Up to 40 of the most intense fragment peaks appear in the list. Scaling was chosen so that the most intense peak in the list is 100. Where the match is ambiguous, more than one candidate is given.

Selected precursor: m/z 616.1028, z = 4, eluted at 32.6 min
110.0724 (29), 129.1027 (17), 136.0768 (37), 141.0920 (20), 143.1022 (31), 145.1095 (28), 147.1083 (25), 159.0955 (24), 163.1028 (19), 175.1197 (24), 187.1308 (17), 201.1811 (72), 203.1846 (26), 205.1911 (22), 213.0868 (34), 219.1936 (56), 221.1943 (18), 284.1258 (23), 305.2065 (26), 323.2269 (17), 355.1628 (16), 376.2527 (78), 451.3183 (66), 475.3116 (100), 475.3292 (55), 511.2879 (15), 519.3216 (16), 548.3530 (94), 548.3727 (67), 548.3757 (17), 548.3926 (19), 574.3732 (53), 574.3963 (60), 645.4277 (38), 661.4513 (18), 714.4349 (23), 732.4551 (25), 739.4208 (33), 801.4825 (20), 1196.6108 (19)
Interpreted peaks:
m/z 451.3183: y1 +K(itraq8)
m/z 548.3727: y2 +P
m/z 661.4513: y3 +L
m/z 376.2527: b1 +(itraq8)-A
m/z 475.3116: b2 +V
m/z 574.3963: b3 +V
m/z 645.4277: b4 +A
m/z 732.4551: b5 +S
m/z 714.4349: b5-H2O
m/z 801.4825: b6-H2O
m/z 284.1258: internal PDA
m/z 355.1628: internal PDAA
Rank 1: (itraq8)-AVVASSSGGPDAALIEALPK(itraq8)
Chance of being right: 0.90
Formula: C95[13C]14H185N27[15N]2O34; Calculated monoisotopic mass: 2460.4049 Da; Mass error: -9.3 ppm; Matched intensity: 38%; Precursor neutral mass: 2460.382 Da; Order taken from the database: S6-A17

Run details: Sample source (organism): Arachis hypogaea. The proteins had been digested by trypsin. Source instrument: TripleTOF 5600.